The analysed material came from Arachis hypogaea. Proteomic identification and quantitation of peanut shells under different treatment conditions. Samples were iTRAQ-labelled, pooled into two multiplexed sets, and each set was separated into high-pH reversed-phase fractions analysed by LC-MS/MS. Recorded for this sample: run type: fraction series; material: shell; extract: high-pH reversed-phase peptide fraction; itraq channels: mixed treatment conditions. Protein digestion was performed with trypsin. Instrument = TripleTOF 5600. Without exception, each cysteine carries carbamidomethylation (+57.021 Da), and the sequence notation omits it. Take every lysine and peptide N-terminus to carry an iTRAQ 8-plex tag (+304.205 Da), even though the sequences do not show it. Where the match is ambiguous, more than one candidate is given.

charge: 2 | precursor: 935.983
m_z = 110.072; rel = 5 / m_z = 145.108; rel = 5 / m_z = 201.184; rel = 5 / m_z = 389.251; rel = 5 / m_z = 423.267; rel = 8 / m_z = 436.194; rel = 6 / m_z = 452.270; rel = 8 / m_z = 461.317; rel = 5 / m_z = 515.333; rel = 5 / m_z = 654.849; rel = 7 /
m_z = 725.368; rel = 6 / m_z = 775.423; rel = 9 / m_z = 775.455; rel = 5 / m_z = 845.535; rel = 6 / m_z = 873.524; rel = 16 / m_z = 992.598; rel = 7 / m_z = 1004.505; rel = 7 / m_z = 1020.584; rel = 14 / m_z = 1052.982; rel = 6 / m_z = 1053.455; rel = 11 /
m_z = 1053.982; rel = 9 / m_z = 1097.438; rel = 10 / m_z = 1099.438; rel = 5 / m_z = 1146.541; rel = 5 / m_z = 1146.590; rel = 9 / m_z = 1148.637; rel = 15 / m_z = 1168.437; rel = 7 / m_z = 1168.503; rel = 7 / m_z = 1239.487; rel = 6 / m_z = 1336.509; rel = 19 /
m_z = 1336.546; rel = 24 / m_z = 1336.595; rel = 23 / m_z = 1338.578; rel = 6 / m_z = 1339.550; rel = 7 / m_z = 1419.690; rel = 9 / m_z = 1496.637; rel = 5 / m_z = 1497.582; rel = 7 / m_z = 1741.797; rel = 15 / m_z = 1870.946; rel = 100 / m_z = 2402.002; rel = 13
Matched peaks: y3+ +LTR = 389.251; y7+ = 775.423; y10+ +GGD = 1004.505; y12+ +AA = 1146.590; y15+ +SAD = 1419.690; b4+ = 725.368; p+ = 1870.946
Proposed peptide: FSADAAGGDASVELTR 90%
Mods: only the fixed ones | Elemental formula: C72[13C]7H127N22[15N]O29 | Monoisotopic mass: 1869.9375 Da | Intensity explained: 32% | Backbone bonds with an ion: 5 of 15 | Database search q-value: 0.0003 | Precursor neutral mass: 1869.951 Da